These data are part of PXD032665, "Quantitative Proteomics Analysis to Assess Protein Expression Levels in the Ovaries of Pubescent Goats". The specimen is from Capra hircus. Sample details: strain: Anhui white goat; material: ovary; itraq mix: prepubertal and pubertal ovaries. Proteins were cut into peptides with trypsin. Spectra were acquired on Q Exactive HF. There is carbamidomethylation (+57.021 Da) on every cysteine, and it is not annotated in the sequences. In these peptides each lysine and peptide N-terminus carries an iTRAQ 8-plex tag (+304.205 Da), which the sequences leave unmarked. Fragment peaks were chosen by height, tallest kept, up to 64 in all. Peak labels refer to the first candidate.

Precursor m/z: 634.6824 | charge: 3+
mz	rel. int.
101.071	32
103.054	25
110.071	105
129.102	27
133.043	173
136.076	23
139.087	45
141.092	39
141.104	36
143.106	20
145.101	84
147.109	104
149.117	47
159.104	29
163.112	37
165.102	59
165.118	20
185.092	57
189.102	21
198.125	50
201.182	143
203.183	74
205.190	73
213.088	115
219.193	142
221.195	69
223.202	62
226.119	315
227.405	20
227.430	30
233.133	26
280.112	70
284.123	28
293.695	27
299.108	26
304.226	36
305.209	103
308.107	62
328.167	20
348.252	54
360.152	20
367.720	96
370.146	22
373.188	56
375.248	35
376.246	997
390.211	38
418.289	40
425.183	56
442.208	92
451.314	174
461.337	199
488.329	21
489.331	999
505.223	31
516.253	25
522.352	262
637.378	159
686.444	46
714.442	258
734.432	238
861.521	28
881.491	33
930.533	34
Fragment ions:
| m/z | ion |
|---|---|
| 451.314 | y1 +K |
| 522.352 | y2 +A |
| 637.378 | y3 +D |
| 734.432 | y4 +P |
| 367.720 | y4^2 |
| 881.491 | y5 +F |
| 376.246 | b1 +A |
| 489.331 | b2 +I |
| 714.442 | b4 +PQ |
| 861.521 | b5 +F |
| 348.252 | a1 |
| 461.337 | a2 |
| 686.444 | a4 |
| 185.092 | internal PD-CO |
| 213.088 | internal PD |
| 226.119 | internal PQ |
| 284.123 | internal PDA |
| 308.107 | internal FC |
| 360.152 | internal FPD |
| 373.188 | internal PQF |
| 101.071 | immonium Q |
| 133.043 | immonium C(cam) |
| 305.209 | cleaved tag |
Peptide call: AIPQFCFPDAK, probability 0.99
PTMs: only the fixed ones
Calculated mass: 1901.0331 Da
Cleavages seen: 9 of 10
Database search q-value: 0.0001
Precursor neutral mass: 1901.025 Da
Residues the ladder does not order: P3-Q4